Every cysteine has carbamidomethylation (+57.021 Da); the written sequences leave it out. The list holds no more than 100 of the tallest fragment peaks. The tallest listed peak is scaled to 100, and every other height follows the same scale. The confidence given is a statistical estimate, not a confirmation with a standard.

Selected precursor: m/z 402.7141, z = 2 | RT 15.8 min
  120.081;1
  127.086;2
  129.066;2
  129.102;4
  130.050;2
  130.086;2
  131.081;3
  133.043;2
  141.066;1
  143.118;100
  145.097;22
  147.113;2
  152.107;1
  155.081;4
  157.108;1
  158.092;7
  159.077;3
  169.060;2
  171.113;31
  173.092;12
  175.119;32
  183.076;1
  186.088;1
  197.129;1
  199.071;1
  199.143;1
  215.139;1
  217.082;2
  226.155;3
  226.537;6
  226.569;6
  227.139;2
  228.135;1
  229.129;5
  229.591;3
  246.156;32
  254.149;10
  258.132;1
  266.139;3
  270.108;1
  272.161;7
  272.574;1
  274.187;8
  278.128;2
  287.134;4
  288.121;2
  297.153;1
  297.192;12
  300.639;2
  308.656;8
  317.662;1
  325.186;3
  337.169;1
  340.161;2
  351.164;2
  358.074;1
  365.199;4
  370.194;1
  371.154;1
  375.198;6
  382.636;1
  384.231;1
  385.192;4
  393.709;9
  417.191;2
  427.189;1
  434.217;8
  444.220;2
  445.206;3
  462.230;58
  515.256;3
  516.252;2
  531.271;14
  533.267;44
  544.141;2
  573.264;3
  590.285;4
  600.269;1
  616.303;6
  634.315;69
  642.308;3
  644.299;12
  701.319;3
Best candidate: GLTASEAR
Posterior probability: 0.99
Could also be: none close
Theoretical neutral mass: 803.4137 Da
Precursor mass error: -0.1 ppm
Share of listed intensity explained: 77%
Cleavages seen: 6 of 7
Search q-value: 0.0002
Protein: Valine--tRNA ligase (valS, H9UBI1)
Ion assignments: 131.08: int AS-CO, 141.07: int AS-H2O, 143.12: a2, 145.10: int TA-CO, 155.08: int TA-H2O, 157.11: y1-H2O, 158.09: y1-NH3, 159.08: int AS, 171.11: b2, 173.09: int TA, 175.12: y1, 197.13: int LT-H2O, 199.07: int SE-H2O, 215.14: int LT, 217.08: int SE, 229.13: y2-NH3, 246.16: y2, 254.15: b3-H2O, 258.13: y5-H2O++, 270.11: int ASE-H2O, 272.16: b3, 288.12: int ASE, 308.66: y6-H2O++, 317.66: y6++, 325.19: b4-H2O, 365.20: y7-H2O++, 375.20: y3, 393.71: prec-H2O++, 444.22: y4-H2O, 445.21: y4-NH3, 462.23: y4, 515.26: y5-H2O, 533.27: y5, 616.30: y6-H2O, 634.32: y6

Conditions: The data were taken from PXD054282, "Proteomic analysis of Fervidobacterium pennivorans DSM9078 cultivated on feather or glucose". The sample derives from Fervidobacterium pennivorans DSM 9078. Experimental condition: strain: DSM 9078; genome: CP003260. Peptides were generated by digestion with trypsin. The mass spectrometer was Orbitrap Exploris 480.